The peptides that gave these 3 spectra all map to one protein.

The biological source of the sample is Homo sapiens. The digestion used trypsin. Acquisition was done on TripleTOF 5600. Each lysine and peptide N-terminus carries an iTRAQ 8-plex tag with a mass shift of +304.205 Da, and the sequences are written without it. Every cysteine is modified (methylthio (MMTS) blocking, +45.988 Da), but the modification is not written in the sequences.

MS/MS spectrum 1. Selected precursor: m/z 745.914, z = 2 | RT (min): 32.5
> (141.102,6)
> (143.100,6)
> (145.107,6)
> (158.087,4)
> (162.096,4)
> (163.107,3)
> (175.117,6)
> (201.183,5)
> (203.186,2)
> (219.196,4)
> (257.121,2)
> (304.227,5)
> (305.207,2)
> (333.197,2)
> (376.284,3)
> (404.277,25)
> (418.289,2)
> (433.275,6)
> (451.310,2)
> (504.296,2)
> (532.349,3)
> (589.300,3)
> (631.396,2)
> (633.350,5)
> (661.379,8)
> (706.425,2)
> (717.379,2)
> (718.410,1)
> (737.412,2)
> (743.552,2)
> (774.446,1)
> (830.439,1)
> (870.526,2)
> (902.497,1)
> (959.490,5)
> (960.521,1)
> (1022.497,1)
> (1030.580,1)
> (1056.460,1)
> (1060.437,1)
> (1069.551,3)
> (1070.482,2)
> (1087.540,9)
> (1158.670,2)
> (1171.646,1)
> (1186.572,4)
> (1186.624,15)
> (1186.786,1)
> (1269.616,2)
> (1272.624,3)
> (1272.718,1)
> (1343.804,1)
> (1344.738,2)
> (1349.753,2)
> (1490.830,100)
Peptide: VQELQQQSAR (prob. 0.99)
Ions assigned:
> (141.102,6) n/a
> (143.100,6) n/a
> (145.107,6) n/a
> (158.087,4) n/a
> (162.096,4) n/a
> (163.107,3) n/a
> (175.117,6) y1+
> (201.183,5) n/a
> (203.186,2) n/a
> (219.196,4) n/a
> (257.121,2) n/a
> (304.227,5) n/a
> (305.207,2) cleaved tag
> (333.197,2) n/a
> (376.284,3) a1+
> (404.277,25) b1+
> (418.289,2) n/a
> (433.275,6) n/a
> (451.310,2) n/a
> (504.296,2) n/a
> (532.349,3) n/a
> (589.300,3) y5+
> (631.396,2) n/a
> (633.350,5) n/a
> (661.379,8) b3+
> (706.425,2) n/a
> (717.379,2) n/a
> (718.410,1) n/a
> (737.412,2) precursor-NH3++
> (743.552,2) n/a
> (774.446,1) b4+
> (830.439,1) y7+
> (870.526,2) n/a
> (902.497,1) n/a
> (959.490,5) y8+
> (960.521,1) n/a
> (1022.497,1) n/a
> (1030.580,1) b6+
> (1056.460,1) n/a
> (1060.437,1) n/a
> (1069.551,3) y9-H2O+
> (1070.482,2) n/a
> (1087.540,9) y9+
> (1158.670,2) n/a
> (1171.646,1) n/a
> (1186.572,4) n/a
> (1186.624,15) n/a
> (1186.786,1) n/a
> (1269.616,2) n/a
> (1272.624,3) n/a
> (1272.718,1) n/a
> (1343.804,1) n/a
> (1344.738,2) n/a
> (1349.753,2) n/a
> (1490.830,100) n/a

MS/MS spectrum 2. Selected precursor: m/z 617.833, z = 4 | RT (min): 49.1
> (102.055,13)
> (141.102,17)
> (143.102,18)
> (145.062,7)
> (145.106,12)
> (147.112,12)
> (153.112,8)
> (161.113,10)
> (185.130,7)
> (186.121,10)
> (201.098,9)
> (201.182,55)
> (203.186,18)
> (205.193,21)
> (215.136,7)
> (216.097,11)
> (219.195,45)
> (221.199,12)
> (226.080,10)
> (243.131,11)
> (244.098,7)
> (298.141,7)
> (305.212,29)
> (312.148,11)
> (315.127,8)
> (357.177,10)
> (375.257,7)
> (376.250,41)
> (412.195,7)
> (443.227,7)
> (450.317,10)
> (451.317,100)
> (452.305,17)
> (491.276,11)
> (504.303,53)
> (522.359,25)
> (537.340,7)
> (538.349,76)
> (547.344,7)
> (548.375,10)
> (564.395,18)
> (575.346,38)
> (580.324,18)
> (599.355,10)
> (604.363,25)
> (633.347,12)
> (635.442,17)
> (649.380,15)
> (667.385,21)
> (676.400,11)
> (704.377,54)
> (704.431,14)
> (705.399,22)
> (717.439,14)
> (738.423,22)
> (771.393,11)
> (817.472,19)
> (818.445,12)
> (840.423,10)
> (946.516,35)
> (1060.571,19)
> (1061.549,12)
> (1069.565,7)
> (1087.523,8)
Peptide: AQAELENVSGALNEAESK (prob. 0.99)
Ions assigned:
> (102.055,13) Imm-E
> (141.102,17) n/a
> (143.102,18) n/a
> (145.062,7) internal SG
> (145.106,12) n/a
> (147.112,12) n/a
> (153.112,8) n/a
> (161.113,10) n/a
> (185.130,7) n/a
> (186.121,10) n/a
> (201.098,9) n/a
> (201.182,55) n/a
> (203.186,18) n/a
> (205.193,21) n/a
> (215.136,7) n/a
> (216.097,11) internal SGA
> (219.195,45) n/a
> (221.199,12) n/a
> (226.080,10) n/a
> (243.131,11) n/a
> (244.098,7) n/a
> (298.141,7) n/a
> (305.212,29) cleaved tag
> (312.148,11) n/a
> (315.127,8) internal NEA
> (357.177,10) internal LEN
> (375.257,7) n/a
> (376.250,41) b1+
> (412.195,7) n/a
> (443.227,7) n/a
> (450.317,10) n/a
> (451.317,100) y1+
> (452.305,17) n/a
> (491.276,11) n/a
> (504.303,53) b2+
> (522.359,25) n/a
> (537.340,7) n/a
> (538.349,76) y2+
> (547.344,7) a3+
> (548.375,10) n/a
> (564.395,18) n/a
> (575.346,38) b3+
> (580.324,18) n/a
> (599.355,10) n/a
> (604.363,25) n/a
> (633.347,12) n/a
> (635.442,17) n/a
> (649.380,15) y3-H2O+
> (667.385,21) y3+
> (676.400,11) n/a
> (704.377,54) b4+
> (704.431,14) n/a
> (705.399,22) n/a
> (717.439,14) n/a
> (738.423,22) y4+
> (771.393,11) n/a
> (817.472,19) b5+
> (818.445,12) n/a
> (840.423,10) n/a
> (946.516,35) b6+
> (1060.571,19) b7+
> (1061.549,12) n/a
> (1069.565,7) n/a
> (1087.523,8) n/a

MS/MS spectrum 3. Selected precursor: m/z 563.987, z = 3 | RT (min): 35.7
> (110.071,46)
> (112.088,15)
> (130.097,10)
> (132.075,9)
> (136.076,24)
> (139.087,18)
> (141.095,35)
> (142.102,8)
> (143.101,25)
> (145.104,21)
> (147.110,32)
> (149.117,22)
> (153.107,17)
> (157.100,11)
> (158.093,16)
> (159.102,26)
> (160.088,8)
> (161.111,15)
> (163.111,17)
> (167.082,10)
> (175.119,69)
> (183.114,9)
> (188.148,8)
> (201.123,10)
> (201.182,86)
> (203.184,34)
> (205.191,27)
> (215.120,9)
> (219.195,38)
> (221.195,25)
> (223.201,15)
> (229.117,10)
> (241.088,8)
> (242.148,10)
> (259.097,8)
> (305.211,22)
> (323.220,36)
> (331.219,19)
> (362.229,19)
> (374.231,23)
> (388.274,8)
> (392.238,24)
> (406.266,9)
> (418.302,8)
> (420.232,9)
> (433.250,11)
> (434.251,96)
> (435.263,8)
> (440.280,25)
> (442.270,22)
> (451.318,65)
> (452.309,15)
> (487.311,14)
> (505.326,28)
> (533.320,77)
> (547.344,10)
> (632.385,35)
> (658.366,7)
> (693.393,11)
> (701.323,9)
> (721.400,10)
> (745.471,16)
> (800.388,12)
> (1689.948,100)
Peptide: EVVLQVEEERR (prob. 0.99)
Ions assigned:
> (110.071,46) n/a
> (112.088,15) n/a
> (130.097,10) n/a
> (132.075,9) n/a
> (136.076,24) n/a
> (139.087,18) n/a
> (141.095,35) n/a
> (142.102,8) n/a
> (143.101,25) n/a
> (145.104,21) n/a
> (147.110,32) n/a
> (149.117,22) n/a
> (153.107,17) n/a
> (157.100,11) n/a
> (158.093,16) y1-NH3+
> (159.102,26) n/a
> (160.088,8) n/a
> (161.111,15) n/a
> (163.111,17) n/a
> (167.082,10) n/a
> (175.119,69) y1+
> (183.114,9) n/a
> (188.148,8) n/a
> (201.123,10) n/a
> (201.182,86) n/a
> (203.184,34) n/a
> (205.191,27) n/a
> (215.120,9) n/a
> (219.195,38) n/a
> (221.195,25) n/a
> (223.201,15) n/a
> (229.117,10) n/a
> (241.088,8) n/a
> (242.148,10) n/a
> (259.097,8) n/a
> (305.211,22) cleaved tag
> (323.220,36) n/a
> (331.219,19) y2+
> (362.229,19) n/a
> (374.231,23) n/a
> (388.274,8) n/a
> (392.238,24) n/a
> (406.266,9) a1+
> (418.302,8) n/a
> (420.232,9) n/a
> (433.250,11) n/a
> (434.251,96) b1+
> (435.263,8) n/a
> (440.280,25) internal VVLQ
> (442.270,22) n/a
> (451.318,65) n/a
> (452.309,15) n/a
> (487.311,14) n/a
> (505.326,28) a2+
> (533.320,77) b2+
> (547.344,10) n/a
> (632.385,35) b3+
> (658.366,7) n/a
> (693.393,11) n/a
> (701.323,9) y5-NH3+
> (721.400,10) n/a
> (745.471,16) b4+
> (800.388,12) y6-NH3+
> (1689.948,100) n/a

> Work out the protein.
Myosin-14 (MYH14, Q7Z406).